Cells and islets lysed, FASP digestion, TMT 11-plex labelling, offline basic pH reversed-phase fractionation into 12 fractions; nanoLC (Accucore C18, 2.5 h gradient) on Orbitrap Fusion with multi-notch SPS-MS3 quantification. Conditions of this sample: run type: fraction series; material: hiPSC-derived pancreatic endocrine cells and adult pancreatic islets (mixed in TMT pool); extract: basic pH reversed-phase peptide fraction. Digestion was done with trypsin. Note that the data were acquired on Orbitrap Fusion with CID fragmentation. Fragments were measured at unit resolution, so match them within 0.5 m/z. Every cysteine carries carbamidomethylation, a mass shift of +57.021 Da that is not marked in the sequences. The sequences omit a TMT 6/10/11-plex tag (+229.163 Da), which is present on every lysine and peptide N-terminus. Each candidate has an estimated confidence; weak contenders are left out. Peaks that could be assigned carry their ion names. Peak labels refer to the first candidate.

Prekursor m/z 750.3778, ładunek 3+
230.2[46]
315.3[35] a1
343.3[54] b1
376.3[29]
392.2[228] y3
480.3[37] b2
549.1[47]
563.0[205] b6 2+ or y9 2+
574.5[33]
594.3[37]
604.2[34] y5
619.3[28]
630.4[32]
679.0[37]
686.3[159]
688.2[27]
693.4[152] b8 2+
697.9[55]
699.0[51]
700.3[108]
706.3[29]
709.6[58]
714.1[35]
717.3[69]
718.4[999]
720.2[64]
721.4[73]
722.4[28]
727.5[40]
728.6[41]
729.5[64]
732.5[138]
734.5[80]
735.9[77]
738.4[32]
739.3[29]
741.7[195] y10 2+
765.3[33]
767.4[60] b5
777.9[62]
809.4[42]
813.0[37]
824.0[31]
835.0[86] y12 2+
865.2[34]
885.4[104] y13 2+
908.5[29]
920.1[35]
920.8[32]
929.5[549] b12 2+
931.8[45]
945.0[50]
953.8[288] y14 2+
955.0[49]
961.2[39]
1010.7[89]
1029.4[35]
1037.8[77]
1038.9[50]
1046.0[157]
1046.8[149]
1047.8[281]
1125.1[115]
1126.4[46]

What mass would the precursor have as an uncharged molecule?
2248.112 Da, from (m/z − 1.00728) × 3.

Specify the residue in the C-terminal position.
Residue: arginine (R).

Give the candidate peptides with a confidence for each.
1. IHTGEKPYTCPDCGR	99%

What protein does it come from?
Zinc finger protein 787 (ZNF787, Q6DD87), residues 143 to 157.

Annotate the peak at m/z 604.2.
Peak at m/z 604.2, assigned y5: the last 5 residues (PDCGR), charge 1+.